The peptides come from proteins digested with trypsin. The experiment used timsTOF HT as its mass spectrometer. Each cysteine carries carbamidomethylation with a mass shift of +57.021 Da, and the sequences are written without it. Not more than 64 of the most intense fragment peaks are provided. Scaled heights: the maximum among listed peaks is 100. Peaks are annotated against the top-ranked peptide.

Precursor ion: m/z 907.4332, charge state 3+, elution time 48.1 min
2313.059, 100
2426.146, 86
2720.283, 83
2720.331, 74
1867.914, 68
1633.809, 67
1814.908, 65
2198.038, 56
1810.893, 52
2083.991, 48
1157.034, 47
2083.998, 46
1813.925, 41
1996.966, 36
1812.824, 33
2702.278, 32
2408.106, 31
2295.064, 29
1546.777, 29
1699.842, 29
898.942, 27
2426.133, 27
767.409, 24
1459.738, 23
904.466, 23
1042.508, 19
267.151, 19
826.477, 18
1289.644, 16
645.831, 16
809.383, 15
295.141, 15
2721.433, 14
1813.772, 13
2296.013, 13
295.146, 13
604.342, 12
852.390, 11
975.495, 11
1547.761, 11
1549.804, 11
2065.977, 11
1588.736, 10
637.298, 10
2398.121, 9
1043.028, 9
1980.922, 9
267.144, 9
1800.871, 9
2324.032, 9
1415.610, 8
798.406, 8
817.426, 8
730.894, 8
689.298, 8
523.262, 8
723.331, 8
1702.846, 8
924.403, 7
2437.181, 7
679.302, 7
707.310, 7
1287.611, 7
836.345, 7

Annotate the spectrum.
y5 = 604.342, y6 +Y = 767.409, y7 +H = 904.466, y8 +A = 975.495, y10 +WQ = 1289.644, y12 +GI = 1459.738, y13 +S = 1546.777, y14 +S = 1633.809, y15++ +Y = 898.942, y16 +A = 1867.914, y17 +E = 1996.966, y18 +S = 2083.991, y18++ = 1042.508, y19 +N = 2198.038, y20 +D = 2313.059, y20++ = 1157.034, y21 +I = 2426.133, y21+++ = 809.383, b2 +FF = 295.146, b4 +ID = 523.262, b5 +N = 637.298, b8 +SEA = 924.403, y18-H2O = 2065.977, y20-H2O = 2295.064, y20-NH3 = 2296.013, y21-H2O = 2408.106, b6-NH3 = 707.310, b7-NH3 = 836.345, a2 = 267.151, parent = 2720.283

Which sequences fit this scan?
- FFIDNSEAYSSGIWQAHYTTINR, 99%